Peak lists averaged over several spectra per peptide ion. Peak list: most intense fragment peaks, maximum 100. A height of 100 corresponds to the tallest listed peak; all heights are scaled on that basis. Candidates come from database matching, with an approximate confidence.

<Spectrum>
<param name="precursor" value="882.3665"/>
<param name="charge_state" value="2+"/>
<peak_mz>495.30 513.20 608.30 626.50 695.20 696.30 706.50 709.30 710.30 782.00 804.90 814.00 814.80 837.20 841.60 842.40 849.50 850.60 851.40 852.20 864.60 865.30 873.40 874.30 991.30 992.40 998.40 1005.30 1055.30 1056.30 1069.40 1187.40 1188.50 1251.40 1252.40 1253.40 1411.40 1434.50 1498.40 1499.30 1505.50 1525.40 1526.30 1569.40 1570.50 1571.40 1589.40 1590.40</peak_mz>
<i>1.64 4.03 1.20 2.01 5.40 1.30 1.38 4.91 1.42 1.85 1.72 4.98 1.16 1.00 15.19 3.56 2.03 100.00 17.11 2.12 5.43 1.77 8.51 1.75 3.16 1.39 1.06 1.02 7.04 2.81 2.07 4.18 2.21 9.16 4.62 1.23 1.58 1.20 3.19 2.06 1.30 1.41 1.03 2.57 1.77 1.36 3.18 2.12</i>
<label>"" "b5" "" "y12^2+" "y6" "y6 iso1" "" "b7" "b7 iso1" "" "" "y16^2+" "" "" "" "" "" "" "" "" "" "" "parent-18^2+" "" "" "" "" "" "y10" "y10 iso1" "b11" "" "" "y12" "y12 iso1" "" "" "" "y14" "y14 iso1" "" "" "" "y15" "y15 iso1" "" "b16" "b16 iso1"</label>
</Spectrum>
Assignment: HGASC[+57.0215]PVGM[+15.9949]GVSC[+57.0215]SADR (confident)
Modified residues: carbamidomethylation on C5, oxidation on M9 and carbamidomethylation on C13
Calculated monoisotopic mass: 1762.7185 Da
Share of listed intensity explained: 29%
Bond coverage: 7 of 16

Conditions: The biological material was derived from Escherichia coli. Note that fragmentation was by CID. Expect fragment mass errors of up to 0.5 m/z.